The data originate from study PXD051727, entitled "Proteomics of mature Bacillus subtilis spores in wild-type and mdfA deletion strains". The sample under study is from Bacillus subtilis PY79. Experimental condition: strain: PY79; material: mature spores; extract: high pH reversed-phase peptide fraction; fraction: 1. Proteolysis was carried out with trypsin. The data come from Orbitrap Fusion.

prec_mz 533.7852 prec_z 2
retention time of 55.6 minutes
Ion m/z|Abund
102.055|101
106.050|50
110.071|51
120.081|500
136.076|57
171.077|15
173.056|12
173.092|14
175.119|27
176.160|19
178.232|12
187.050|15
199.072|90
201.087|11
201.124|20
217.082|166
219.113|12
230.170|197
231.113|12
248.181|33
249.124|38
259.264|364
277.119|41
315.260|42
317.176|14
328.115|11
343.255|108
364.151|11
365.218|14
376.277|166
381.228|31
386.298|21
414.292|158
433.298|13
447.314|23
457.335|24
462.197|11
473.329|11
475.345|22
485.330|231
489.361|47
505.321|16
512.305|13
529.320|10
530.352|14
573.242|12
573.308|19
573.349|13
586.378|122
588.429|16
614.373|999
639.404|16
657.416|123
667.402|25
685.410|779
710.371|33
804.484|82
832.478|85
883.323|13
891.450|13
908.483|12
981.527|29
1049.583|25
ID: (+229.16)-LAAEAFES (almost certain, 99%)
Formula: C45[13C]4H76N9[15N]O16
Monoisotopic mass: 1065.5545 Da
Mass error: +1.2 ppm
Explained intensity: 75%
Bonds covered: 7 of 7
Taxon: Bacillus subtilis
Observed mass: 1065.556 Da
Stretches of unproven order: none
Matched peaks: y1 (106.050) | b1 (343.255) | b2 (414.292) | b3 (485.330) | b4 (614.373) | b5 (685.410) | b6 (832.478) | y2-H2O (217.082) | y3-H2O (364.151) | b5-H2O (667.402) | a1 (315.260) | a2 (386.298) | a3 (457.335) | a4 (586.378) | a5 (657.416) | a6 (804.484) | internal-AE-CO (173.092) | internal-AE (201.087) | internal-AF (219.113) | internal-FE-CO (249.124) | internal-FE (277.119) | immonium E (102.055) | immonium F (120.081) | intact tag (230.170)